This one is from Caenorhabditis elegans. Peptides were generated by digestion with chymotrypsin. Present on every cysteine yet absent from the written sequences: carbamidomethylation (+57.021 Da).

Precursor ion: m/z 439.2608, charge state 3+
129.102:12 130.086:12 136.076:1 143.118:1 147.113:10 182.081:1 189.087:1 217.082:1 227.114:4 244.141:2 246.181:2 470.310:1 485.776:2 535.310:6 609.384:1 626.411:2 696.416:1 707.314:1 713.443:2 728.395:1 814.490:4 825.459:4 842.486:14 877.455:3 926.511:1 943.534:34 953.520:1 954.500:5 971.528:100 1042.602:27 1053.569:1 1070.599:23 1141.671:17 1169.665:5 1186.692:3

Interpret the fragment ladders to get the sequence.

The precursor has m/z 439.2608 and charge 3+, which gives a neutral mass of 1314.761 Da.

Beginning at a proton (1.007), read the b ions from the N-terminus:
b2 244.141: +243.134 = maybe D + K, or R + S; order not shown
b4 470.310: +226.169 = tentatively L/I + L/I
b5 626.411: +156.101 = R
b6 713.443: +87.032 = S
b7 842.486: +129.043 = E
b8 971.528: +129.042 = E
b9 1070.599: +99.071 = V
b10 1169.665: +99.066 = V
From the last b ion up to MH+ less water: 128.09 = K

So far the sequence reads [gap 243.134][gap 226.169]RSEEVVK, with masses in place of the unread parts.

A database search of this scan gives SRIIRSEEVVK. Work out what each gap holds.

243.134 Da is SR, whose residues add up to 243.133.
226.169 Da is II, whose residues add up to 226.168.
Whole peptide: calculated 1314.762 Da, measured 1314.761.

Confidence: 0.99
Marked peaks:
| m/z | ion |
|---|---|
| 129.102 | y1-H2O |
| 130.086 | y1-NH3 |
| 147.113 | y1 |
| 189.087 | internal SE-CO |
| 217.082 | internal SE |
| 227.114 | b2-NH3 |
| 244.141 | b2 |
| 246.181 | y2 |
| 470.310 | b4 |
| 609.384 | b5-NH3 |
| 626.411 | b5 |
| 696.416 | b6-NH3 |
| 713.443 | b6 |
| 814.490 | a7 |
| 825.459 | b7-NH3 |
| 842.486 | b7 |
| 943.534 | a8 |
| 953.520 | b8-H2O |
| 954.500 | b8-NH3 |
| 971.528 | b8 |
| 1042.602 | a9 |
| 1053.569 | b9-NH3 |
| 1070.599 | b9 |
| 1141.671 | a10 |
| 1169.665 | b10 |